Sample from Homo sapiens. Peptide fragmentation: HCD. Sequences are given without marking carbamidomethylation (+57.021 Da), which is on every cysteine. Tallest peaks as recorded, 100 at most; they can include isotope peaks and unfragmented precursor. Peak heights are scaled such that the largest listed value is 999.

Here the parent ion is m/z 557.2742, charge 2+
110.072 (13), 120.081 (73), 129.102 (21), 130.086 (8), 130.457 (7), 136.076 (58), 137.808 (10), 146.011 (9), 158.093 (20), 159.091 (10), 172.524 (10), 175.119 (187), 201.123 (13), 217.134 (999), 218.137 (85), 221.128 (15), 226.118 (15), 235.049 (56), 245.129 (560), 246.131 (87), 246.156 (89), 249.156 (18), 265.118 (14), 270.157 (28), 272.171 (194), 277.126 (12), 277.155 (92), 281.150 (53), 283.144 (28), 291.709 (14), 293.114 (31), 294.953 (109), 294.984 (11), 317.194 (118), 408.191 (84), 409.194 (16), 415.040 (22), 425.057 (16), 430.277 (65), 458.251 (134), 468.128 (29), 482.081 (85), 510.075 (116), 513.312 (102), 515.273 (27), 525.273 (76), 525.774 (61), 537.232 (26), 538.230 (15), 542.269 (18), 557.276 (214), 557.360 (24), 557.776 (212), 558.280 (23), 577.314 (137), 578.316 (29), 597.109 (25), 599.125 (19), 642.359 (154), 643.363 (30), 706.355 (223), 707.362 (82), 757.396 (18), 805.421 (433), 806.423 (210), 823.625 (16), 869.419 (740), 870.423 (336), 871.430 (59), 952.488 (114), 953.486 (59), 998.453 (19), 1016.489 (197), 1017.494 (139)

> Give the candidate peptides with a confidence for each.
PFYEM[Oxidation]LAAR
Confidence: 99%

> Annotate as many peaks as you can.
y1 at 175.12, y2 at 246.16, y3 at 317.19, y4 at 430.28, y5 at 577.31, y6 at 706.36, y7 at 869.42, y8 at 1016.49, b2 at 245.13, b3 at 408.19, b4 at 537.23, y1-NH3 at 158.09, y5-CH4SO at 513.31, y6-CH4SO at 642.36, y7-CH4SO at 805.42, y8-CH4SO at 952.49, a2 at 217.13, parent-CH4SO 2+ at 525.27, parent 2+ at 557.28, int(YE-CO) at 265.12, int(YE) at 293.11, imm. F at 120.08, imm. Y at 136.08, a2 M+1 at 218.14, b2 M+1 at 246.13, b3 M+1 at 409.19, parent-CH4SO 2+ M+1 at 525.77, parent 2+ M+1 at 557.78, parent 2+ M+2 at 558.28, y5 M+1 at 578.32, y6-CH4SO M+1 at 643.36, y6 M+1 at 707.36, y7-CH4SO M+1 at 806.42, y7 M+1 at 870.42, y7 M+2 at 871.43, y8-CH4SO M+1 at 953.49, y8 M+1 at 1017.49

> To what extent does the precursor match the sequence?
A theoretical m/z of 557.2735 puts the error at +1.2 ppm.

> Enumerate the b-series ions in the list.
b2, b3 and b4.

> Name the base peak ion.
That's a2 at m/z 217.134, in other words the first 2 residues (PF), charge 1+, minus CO.